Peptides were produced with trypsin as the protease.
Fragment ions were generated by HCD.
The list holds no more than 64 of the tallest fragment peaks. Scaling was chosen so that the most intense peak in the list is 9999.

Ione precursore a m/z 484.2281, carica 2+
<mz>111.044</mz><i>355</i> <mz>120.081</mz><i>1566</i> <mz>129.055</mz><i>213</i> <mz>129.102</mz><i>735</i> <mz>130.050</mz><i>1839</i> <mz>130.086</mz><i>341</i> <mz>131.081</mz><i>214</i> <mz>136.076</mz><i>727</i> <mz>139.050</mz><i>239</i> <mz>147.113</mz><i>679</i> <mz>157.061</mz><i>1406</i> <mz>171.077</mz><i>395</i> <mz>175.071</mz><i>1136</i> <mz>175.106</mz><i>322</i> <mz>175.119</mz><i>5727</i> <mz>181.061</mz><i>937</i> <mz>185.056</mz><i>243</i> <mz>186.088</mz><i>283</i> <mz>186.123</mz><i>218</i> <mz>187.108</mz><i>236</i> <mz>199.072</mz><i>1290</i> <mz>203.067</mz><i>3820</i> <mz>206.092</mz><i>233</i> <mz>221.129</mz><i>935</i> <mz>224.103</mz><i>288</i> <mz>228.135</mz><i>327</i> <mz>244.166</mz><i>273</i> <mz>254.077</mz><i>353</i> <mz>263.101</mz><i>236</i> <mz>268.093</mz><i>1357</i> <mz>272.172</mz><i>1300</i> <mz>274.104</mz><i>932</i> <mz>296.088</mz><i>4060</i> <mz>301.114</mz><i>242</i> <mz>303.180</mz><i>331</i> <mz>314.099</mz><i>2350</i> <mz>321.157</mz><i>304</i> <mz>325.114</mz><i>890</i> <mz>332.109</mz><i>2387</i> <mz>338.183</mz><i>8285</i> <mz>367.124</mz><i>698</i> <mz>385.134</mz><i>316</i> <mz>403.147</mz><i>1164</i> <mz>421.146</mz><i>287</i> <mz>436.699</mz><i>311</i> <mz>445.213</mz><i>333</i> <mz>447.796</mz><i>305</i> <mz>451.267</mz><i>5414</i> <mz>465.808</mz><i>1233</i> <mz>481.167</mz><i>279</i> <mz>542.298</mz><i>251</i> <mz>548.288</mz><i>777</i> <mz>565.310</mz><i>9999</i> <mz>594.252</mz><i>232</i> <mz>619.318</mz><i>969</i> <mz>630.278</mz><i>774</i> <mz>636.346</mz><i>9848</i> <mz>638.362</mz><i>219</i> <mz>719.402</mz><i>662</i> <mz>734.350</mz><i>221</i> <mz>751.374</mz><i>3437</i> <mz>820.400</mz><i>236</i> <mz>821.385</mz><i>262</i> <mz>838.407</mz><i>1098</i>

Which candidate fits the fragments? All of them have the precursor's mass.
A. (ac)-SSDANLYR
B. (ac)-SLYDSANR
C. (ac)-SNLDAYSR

It is A, (ac)-SSDANLYR.

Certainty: 0.99
Fragment matches: 175.119 y1 | 338.183 y2 | 451.267 y3 | 565.310 y4 | 636.346 y5 | 751.374 y6 | 838.407 y7 | 130.050 b1 | 332.109 b3 | 403.147 b4 | 630.278 b6 | 321.157 y2-NH3 | 548.288 y4-NH3 | 619.318 y5-NH3 | 734.350 y6-NH3 | 820.400 y7-H2O | 821.385 y7-NH3 | 199.072 b2-H2O | 314.099 b3-H2O | 385.134 b4-H2O | 175.071 int(SD-CO) | 185.056 int(SD-H2O) | 186.088 int(AN) | 203.067 int(SD) | 228.135 int(NL) | 274.104 int(SDA) | 301.114 int(DAN) | 136.076 imm. Y